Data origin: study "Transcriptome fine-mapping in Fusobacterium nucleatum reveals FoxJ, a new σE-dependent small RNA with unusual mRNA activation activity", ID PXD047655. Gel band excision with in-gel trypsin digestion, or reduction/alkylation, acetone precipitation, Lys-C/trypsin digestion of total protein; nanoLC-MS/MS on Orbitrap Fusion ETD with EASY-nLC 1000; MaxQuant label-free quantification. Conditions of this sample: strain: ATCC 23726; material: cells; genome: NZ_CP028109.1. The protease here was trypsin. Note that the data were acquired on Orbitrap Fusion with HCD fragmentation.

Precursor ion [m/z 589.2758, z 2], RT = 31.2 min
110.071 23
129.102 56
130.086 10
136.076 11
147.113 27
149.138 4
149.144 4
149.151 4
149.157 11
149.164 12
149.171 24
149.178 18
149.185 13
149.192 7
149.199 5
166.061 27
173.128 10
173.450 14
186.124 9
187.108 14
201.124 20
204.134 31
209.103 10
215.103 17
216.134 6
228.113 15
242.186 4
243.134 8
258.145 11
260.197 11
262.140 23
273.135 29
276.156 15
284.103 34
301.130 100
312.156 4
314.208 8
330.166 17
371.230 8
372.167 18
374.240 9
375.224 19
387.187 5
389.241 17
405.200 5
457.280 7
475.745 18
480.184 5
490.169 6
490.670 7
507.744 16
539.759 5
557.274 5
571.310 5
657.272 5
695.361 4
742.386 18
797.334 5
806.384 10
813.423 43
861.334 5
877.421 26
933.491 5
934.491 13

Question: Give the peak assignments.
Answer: 110.071 is imm. H, 129.102 is y1-18, 130.086 is y1-17, 136.076 is imm. Y, 147.113 is y1, 186.124 is y2-18, 187.108 is y2-17, 204.134 is y2, 273.135 is a2, 301.130 is b2, 372.167 is b3, 374.240 is y4, 457.280 is y5-64, 475.745 is y10-64^2, 507.744 is y10^2, 557.274 is prec-64^2, 657.272 is b6, 742.386 is y8-64, 797.334 is b8-64, 806.384 is y8, 813.423 is y9-64, 861.334 is b8, 877.421 is y9

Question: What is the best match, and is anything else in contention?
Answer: {"YHAGNNM[Oxidation]GIGK": 0.99}

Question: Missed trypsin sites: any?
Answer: No site was missed.

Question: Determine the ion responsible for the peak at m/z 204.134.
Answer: It is y2 at m/z 204.134: the last 2 residues (GK), charge 1+.

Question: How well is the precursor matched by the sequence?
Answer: The m/z should be 589.2746 in theory, so the error is +2.1 ppm.